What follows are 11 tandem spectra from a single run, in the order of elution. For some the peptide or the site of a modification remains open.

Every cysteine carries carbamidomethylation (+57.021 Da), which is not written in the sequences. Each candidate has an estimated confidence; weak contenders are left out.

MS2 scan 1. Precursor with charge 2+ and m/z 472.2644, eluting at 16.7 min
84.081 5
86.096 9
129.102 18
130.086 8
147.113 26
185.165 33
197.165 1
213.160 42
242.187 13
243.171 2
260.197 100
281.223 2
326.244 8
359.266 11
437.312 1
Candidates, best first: {"QLQQAIDK": "tentative"}
Precursor neutral mass: 942.514 Da
Interpreted peaks: 84.081 (immonium K-NH3) | 86.096 (immonium L/I) | 129.102 (y1-H2O) | 130.086 (y1-NH3) | 147.113 (y1)

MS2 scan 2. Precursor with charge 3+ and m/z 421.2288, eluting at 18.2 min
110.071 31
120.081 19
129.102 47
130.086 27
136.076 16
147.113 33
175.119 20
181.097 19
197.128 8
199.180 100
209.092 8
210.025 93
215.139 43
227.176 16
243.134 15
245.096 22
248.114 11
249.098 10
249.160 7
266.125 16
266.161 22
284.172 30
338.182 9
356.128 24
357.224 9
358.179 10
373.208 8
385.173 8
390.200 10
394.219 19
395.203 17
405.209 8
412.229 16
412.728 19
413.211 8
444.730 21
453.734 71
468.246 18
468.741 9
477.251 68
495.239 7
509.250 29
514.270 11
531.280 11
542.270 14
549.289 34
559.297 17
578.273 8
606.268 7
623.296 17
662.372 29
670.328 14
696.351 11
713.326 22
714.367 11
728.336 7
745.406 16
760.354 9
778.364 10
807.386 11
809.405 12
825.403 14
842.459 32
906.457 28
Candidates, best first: {"LLEPM(ox)LHQHK": "firm"}
Cleavages seen: 8 of 9; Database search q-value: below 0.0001; Precursor neutral mass: 1260.665 Da
Interpreted peaks: 110.071 (immonium H) | 129.102 (y1-H2O) | 130.086 (y1-NH3) | 147.113 (y1) | 199.180 (a2) | 227.176 (b2) | 266.161 (y2-H2O) | 284.172 (y2) | 358.179 (internal-PM(ox)L) | 373.208 (y6-CH4SO²⁺) | 394.219 (y3-H2O) | 395.203 (y3-NH3) | 405.209 (y6²⁺) | 412.229 (y3) | 453.734 (y7²⁺) | 495.239 (internal-PM(ox)LH) | 509.250 (y8-H2O²⁺) | 531.280 (y4-H2O) | 549.289 (y4) | 623.296 (internal-PM(ox)LHQ) | 662.372 (y5) | 745.406 (y6-CH4SO) | 760.354 (internal-PM(ox)LHQH) | 809.405 (y6) | 842.459 (y7-CH4SO) | 906.457 (y7)

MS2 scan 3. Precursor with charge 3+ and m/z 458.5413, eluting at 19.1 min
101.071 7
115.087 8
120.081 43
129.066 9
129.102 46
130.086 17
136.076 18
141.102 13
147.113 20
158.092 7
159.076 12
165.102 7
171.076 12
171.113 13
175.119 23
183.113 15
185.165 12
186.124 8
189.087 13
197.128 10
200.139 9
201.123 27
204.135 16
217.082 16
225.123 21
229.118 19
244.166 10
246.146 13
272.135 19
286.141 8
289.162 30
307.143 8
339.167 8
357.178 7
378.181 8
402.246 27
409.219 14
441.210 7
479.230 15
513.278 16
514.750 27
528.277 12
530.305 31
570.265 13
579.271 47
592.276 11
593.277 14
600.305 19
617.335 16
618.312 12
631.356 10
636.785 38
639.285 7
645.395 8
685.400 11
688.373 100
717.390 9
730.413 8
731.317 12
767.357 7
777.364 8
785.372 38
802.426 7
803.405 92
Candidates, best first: {"TDEAYNRDFSR": "firm"}
Cleavages seen: 6 of 10; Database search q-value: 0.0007; Precursor neutral mass: 1372.602 Da
Interpreted peaks: 120.081 (immonium F) | 136.076 (immonium Y) | 158.092 (y1-NH3) | 175.119 (y1) | 189.087 (a2) | 217.082 (b2) | 409.219 (y3) | 479.230 (y7²⁺) | 514.750 (y8²⁺) | 570.265 (y9-H2O²⁺) | 579.271 (y9²⁺) | 636.785 (y10²⁺) | 777.364 (y6-NH3)

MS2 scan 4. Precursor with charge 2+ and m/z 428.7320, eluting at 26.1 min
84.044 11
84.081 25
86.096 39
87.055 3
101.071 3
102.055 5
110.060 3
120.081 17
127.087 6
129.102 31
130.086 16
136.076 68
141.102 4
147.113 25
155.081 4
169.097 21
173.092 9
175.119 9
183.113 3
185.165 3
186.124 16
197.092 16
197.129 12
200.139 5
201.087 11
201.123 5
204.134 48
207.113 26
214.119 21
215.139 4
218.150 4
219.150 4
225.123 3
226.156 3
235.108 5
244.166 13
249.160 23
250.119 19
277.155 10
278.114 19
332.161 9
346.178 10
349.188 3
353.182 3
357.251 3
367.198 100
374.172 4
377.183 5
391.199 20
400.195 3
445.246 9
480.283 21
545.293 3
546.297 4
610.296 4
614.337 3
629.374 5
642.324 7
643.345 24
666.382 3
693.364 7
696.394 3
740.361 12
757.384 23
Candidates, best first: {"VNYIYGK": "firm"}
Cleavages seen: 6 of 6; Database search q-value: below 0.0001; Precursor neutral mass: 855.449 Da
Interpreted peaks: 84.081 (immonium K-NH3) | 86.096 (immonium L/I) | 87.055 (immonium N) | 129.102 (y1-H2O) | 130.086 (y1-NH3) | 136.076 (immonium Y) | 147.113 (y1) | 186.124 (a2) | 197.092 (b2-NH3) | 204.134 (y2) | 214.119 (b2) | 249.160 (internal-YI-CO) | 250.119 (internal-NY-CO) | 277.155 (internal-YI) | 278.114 (internal-NY) | 349.188 (a3) | 367.198 (y3) | 377.183 (b3) | 391.199 (internal-NYI) | 480.283 (y4) | 643.345 (y5) | 740.361 (y6-NH3) | 757.384 (y6)

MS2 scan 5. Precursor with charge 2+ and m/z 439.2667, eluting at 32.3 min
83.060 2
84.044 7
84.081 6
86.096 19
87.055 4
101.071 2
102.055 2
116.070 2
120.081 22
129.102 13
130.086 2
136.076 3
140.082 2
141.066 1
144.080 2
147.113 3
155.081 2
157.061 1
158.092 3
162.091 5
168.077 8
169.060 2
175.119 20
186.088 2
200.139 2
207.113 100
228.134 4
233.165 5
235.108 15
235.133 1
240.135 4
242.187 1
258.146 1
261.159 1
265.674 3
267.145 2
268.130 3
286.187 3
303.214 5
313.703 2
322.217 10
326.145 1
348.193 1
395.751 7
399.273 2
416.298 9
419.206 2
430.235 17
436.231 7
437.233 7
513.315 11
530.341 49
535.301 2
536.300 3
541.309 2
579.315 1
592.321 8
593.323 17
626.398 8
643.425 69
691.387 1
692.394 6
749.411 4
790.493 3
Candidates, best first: {"SFLNLKR": "firm"}
Cleavages seen: 6 of 6; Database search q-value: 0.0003; Precursor neutral mass: 876.519 Da
Interpreted peaks: 84.081 (immonium K-NH3) | 86.096 (immonium L/I) | 87.055 (immonium N) | 120.081 (immonium F) | 158.092 (y1-NH3) | 175.119 (y1) | 200.139 (internal-LN-CO) | 207.113 (a2) | 228.134 (internal-LN) | 233.165 (internal-FL-CO) | 235.108 (b2) | 242.187 (internal-LK) | 261.159 (internal-FL) | 265.674 (y4²⁺) | 286.187 (y2-NH3) | 303.214 (y2) | 313.703 (y5-NH3²⁺) | 322.217 (y5²⁺) | 348.193 (b3) | 395.751 (y6²⁺) | 399.273 (y3-NH3) | 416.298 (y3) | 513.315 (y4-NH3) | 530.341 (y4) | 626.398 (y5-NH3) | 643.425 (y5) | 790.493 (y6)
Probable co-eluting peptide: QGVGVNFR, charge 2, m/z 438.74; its peaks: 186.088 (b2) | 436.231 (y3) | 535.301 (y4) | 592.321 (y5) | 691.387 (y6)

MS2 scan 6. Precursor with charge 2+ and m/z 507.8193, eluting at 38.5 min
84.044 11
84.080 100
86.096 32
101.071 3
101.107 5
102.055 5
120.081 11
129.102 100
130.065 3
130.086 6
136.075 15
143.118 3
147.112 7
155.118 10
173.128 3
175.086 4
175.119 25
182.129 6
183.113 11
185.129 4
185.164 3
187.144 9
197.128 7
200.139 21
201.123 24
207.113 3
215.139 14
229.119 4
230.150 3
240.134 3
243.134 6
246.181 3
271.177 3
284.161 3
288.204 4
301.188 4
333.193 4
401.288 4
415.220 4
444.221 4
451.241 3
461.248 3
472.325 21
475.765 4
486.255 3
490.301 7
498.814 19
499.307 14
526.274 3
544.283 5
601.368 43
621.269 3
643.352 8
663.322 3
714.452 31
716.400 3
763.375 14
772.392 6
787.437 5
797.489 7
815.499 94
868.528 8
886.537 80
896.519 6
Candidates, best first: {"KATIEAILR": "firm"}
Cleavages seen: 8 of 8; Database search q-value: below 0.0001; Precursor neutral mass: 1013.624 Da
Interpreted peaks: 84.044 (immonium E-H2O) | 84.080 (immonium K-NH3) | 86.096 (immonium L/I) | 101.107 (a1) | 102.055 (immonium E) | 175.119 (y1) | 182.129 (b2-H2O) | 183.113 (b2-NH3) | 185.129 (internal-AI) | 187.144 (internal-TI-CO) | 197.128 (internal-TI-H2O) | 200.139 (b2) | 215.139 (internal-TI) | 243.134 (internal-IE) | 271.177 (y2-NH3) | 284.161 (b3-NH3) | 288.204 (y2) | 301.188 (b3) | 401.288 (y3) | 415.220 (internal-ATIE) | 472.325 (y4) | 498.814 (prec-H2O²⁺) | 499.307 (prec-NH3²⁺) | 601.368 (y5) | 714.452 (y6) | 797.489 (y7-H2O) | 815.499 (y7) | 868.528 (y8-H2O) | 886.537 (y8)

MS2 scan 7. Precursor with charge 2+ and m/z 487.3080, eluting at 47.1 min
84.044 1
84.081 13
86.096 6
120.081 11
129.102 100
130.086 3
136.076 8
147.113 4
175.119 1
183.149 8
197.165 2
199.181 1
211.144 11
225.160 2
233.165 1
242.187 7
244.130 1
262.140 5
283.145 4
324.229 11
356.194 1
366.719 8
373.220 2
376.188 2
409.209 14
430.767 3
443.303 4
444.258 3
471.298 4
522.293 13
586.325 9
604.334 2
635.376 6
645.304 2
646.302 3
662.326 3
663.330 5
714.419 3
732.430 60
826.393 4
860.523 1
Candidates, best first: {"LKPLLFDK": "firm"}
Cleavages seen: 7 of 7; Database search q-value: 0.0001; Precursor neutral mass: 972.601 Da
Interpreted peaks: 84.081 (immonium K-NH3) | 86.096 (immonium L/I) | 120.081 (immonium F) | 129.102 (y1-H2O) | 130.086 (y1-NH3) | 147.113 (y1) | 183.149 (internal-PL-CO) | 211.144 (internal-PL) | 225.160 (b2-NH3) | 242.187 (b2) | 244.130 (y2-H2O) | 262.140 (y2) | 324.229 (internal-PLL) | 366.719 (y6²⁺) | 376.188 (internal-LFD) | 409.209 (y3) | 430.767 (y7²⁺) | 471.298 (internal-PLLF) | 522.293 (y4) | 586.325 (internal-PLLFD) | 635.376 (y5) | 714.419 (y6-H2O) | 732.430 (y6) | 860.523 (y7)

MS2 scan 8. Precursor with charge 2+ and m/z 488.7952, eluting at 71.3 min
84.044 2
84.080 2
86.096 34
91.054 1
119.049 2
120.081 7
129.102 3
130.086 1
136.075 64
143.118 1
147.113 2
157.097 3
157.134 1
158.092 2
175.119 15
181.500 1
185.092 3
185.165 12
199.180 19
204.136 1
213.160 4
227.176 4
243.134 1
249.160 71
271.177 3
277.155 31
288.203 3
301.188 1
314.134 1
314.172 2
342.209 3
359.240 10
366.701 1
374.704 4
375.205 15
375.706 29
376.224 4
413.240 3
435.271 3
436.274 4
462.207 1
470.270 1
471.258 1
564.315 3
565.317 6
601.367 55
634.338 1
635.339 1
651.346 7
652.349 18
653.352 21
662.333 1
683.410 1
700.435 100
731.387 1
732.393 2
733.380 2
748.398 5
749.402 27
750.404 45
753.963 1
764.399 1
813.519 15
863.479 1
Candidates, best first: {"YLVIEALR": "firm"}
Cleavages seen: 6 of 7; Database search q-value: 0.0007; Precursor neutral mass: 975.576 Da
Interpreted peaks: 84.044 (immonium E-H2O) | 86.096 (immonium L/I) | 136.075 (immonium Y) | 158.092 (y1-NH3) | 175.119 (y1) | 185.165 (internal-LV-CO) | 213.160 (internal-LV) | 243.134 (internal-IE) | 249.160 (a2) | 271.177 (y2-NH3) | 277.155 (b2) | 288.203 (y2) | 301.188 (y5²⁺) | 314.172 (internal-IEA) | 359.240 (y3) | 376.224 (b3) | 413.240 (internal-VIEA) | 470.270 (y4-H2O) | 471.258 (y4-NH3) | 601.367 (y5) | 683.410 (y6-NH3) | 700.435 (y6) | 813.519 (y7)
Probable co-eluting peptide: LLPSEFLR, charge 2, m/z 487.79; its peaks: 227.176 (b2) | 435.271 (y3) | 564.315 (y4) | 651.346 (y5) | 748.398 (y6)

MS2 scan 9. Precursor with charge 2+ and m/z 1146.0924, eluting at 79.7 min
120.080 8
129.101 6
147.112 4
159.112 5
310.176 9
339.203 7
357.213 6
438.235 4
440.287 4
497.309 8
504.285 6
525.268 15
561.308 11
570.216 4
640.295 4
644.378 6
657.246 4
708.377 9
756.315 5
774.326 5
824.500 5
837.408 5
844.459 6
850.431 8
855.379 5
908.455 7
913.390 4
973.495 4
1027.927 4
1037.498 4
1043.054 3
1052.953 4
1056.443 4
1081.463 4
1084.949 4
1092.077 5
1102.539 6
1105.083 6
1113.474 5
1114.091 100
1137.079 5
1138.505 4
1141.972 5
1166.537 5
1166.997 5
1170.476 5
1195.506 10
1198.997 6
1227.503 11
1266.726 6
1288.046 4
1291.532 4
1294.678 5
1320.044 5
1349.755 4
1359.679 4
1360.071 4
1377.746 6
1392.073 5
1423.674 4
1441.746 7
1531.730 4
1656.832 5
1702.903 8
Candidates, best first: {"AALTITPRPPEFM(ox)PLDSGAYK": "good"}
Cleavages seen: 8 of 20; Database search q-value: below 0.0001; Precursor neutral mass: 2290.170 Da
Interpreted peaks: 120.080 (immonium F) | 129.101 (y1-H2O) | 147.112 (y1) | 310.176 (y2) | 339.203 (b4-H2O) | 357.213 (b4) | 438.235 (y4) | 525.268 (y5) | 640.295 (y6) | 824.500 (b8) | 850.431 (y8) | 1114.091 (prec-CH4SO²⁺) | 1137.079 (prec-H2O²⁺) | 1377.746 (b13-CH4SO) | 1441.746 (b13) | 1656.832 (y15-CH4SO)

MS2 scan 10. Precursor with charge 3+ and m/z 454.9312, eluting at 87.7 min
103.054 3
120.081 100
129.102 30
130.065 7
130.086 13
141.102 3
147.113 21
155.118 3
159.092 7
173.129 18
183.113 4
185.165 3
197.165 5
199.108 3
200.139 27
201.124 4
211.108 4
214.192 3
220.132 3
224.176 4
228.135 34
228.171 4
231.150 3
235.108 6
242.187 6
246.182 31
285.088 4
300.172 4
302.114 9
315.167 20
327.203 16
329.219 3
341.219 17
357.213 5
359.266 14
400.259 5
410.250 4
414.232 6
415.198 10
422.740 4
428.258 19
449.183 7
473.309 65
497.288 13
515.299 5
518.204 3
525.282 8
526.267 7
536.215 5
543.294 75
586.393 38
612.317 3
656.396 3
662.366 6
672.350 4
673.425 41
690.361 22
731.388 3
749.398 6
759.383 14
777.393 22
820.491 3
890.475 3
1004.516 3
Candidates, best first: {"KLWDFSINLVK": "firm"}
Cleavages seen: 8 of 10; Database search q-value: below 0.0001; Precursor neutral mass: 1361.772 Da
Interpreted peaks: 120.081 (immonium F) | 129.102 (y1-H2O) | 130.086 (y1-NH3) | 147.113 (y1) | 159.092 (immonium W) | 173.129 (internal-SI-CO) | 183.113 (internal-SI-H2O) | 200.139 (internal-IN-CO) | 201.124 (internal-SI) | 214.192 (a2) | 224.176 (b2-H2O) | 228.135 (internal-IN) | 228.171 (y2-H2O) | 235.108 (internal-FS) | 242.187 (b2) | 246.182 (y2) | 300.172 (internal-LW) | 302.114 (internal-WD) | 315.167 (internal-SIN) | 327.203 (internal-NLV) | 341.219 (internal-INL) | 359.266 (y3) | 415.198 (internal-LWD) | 449.183 (internal-WDF) | 473.309 (y4) | 515.299 (a4) | 525.282 (b4-H2O) | 526.267 (b4-NH3) | 536.215 (internal-WDFS) | 543.294 (b4) | 586.393 (y5) | 656.396 (y6-NH3) | 662.366 (a5) | 672.350 (b5-H2O) | 673.425 (y6) | 690.361 (b5) | 749.398 (a6) | 759.383 (b6-H2O) | 777.393 (b6) | 820.491 (y7) | 890.475 (b7) | 1004.516 (b8)

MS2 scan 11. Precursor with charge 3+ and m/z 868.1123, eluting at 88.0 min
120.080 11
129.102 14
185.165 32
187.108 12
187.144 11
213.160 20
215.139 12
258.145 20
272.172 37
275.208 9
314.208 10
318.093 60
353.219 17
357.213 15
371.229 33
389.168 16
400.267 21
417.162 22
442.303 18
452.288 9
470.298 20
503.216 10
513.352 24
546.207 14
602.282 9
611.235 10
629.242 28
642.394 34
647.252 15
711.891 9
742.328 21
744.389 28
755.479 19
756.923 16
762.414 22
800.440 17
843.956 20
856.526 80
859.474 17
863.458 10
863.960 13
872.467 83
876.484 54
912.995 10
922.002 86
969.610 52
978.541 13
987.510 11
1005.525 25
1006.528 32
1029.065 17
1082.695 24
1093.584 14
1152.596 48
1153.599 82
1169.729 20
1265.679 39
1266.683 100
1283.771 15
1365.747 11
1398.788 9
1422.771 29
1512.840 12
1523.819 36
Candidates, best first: {"SDDVETIVGSSGGDNSLITLELKPR": "firm"}
Cleavages seen: 20 of 24; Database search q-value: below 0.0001; Precursor neutral mass: 2601.315 Da
Interpreted peaks: 185.165 (internal-IV-CO) | 187.144 (internal-TI-CO) | 213.160 (internal-IV) | 215.139 (internal-TI) | 272.172 (y2) | 314.208 (internal-TIV) | 318.093 (b3) | 353.219 (internal-ELK-H2O) | 357.213 (internal-IVGS) | 371.229 (internal-ELK) | 389.168 (a4) | 400.267 (y3) | 417.162 (b4) | 513.352 (y4) | 546.207 (b5) | 629.242 (b6-H2O) | 642.394 (y5) | 647.252 (b6) | 742.328 (b7-H2O) | 755.479 (y6) | 756.923 (y14²⁺) | 762.414 (y22³⁺) | 800.440 (y15²⁺) | 843.956 (y16²⁺) | 856.526 (y7) | 863.458 (y17-H2O²⁺) | 863.960 (y17-NH3²⁺) | 872.467 (y17²⁺) | 912.995 (y18-H2O²⁺) | 922.002 (y18²⁺) | 969.610 (y8) | 978.541 (y19²⁺) | 1029.065 (y20²⁺) | 1082.695 (y9) | 1093.584 (y21²⁺) | 1169.729 (y10) | 1283.771 (y11) | 1398.788 (y12) | 1512.840 (y14)

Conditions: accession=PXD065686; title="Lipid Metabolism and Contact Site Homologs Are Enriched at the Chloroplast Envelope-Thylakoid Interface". Species of origin: Lathyrus oleraceus. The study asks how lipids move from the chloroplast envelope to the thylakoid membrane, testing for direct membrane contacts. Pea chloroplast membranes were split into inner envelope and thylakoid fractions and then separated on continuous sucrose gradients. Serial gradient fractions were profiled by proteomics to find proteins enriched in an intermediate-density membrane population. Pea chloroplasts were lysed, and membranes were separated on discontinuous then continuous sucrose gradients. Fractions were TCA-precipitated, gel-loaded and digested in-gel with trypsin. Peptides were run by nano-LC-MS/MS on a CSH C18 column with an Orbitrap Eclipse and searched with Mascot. Conditions of this sample: material: chloroplast membrane fraction; extract: sucrose gradient membrane fraction, in-gel tryptic digest. Enzymatic digestion was performed using trypsin. The spectra were recorded on Orbitrap Eclipse.